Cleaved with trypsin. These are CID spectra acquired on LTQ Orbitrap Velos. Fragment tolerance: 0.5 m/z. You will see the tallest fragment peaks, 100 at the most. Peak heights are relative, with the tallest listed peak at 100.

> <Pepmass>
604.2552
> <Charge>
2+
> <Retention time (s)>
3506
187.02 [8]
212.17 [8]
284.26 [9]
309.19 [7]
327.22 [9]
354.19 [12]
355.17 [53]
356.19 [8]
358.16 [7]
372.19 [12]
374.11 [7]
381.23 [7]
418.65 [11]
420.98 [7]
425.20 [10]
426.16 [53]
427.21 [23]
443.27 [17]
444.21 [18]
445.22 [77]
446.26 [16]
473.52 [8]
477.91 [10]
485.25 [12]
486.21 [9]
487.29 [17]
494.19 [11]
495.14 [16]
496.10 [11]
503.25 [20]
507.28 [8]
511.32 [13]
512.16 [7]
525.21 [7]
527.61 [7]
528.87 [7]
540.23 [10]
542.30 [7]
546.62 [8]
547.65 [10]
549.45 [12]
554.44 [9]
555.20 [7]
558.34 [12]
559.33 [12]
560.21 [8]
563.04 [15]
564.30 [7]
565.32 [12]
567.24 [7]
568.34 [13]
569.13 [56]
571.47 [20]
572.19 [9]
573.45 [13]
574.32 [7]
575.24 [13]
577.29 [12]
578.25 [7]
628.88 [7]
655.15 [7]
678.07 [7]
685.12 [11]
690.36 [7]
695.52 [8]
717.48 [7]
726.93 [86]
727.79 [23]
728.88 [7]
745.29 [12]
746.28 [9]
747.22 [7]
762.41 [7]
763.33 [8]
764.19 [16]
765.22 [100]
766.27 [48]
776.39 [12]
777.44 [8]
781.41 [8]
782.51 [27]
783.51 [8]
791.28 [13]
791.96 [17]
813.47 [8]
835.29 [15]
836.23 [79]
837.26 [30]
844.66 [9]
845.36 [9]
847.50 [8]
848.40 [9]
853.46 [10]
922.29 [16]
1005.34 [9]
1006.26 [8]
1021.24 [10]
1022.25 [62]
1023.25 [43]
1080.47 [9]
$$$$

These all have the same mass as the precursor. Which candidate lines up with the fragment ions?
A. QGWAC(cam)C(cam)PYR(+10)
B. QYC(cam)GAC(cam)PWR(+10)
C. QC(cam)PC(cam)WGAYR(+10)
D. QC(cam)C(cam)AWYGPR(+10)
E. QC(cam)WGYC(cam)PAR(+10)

Answer: A, QGWAC(cam)C(cam)PYR(+10).

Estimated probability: 99%
Assigned peaks: 354.19 [b3-H2O], 355.17 [b3-NH3], 356.19 [b3-NH3 13C], 372.19 [b3], 418.65 [y6++], 425.20 [b4-H2O], 443.27 [b4], 445.22 [y3], 446.26 [y3 13C], 540.23 [y8++], 763.33 [b6], 765.22 [y5], 766.27 [y5 13C], 836.23 [y6], 837.26 [y6 13C], 1005.34 [b8-H2O or y7-NH3], 1022.25 [y7]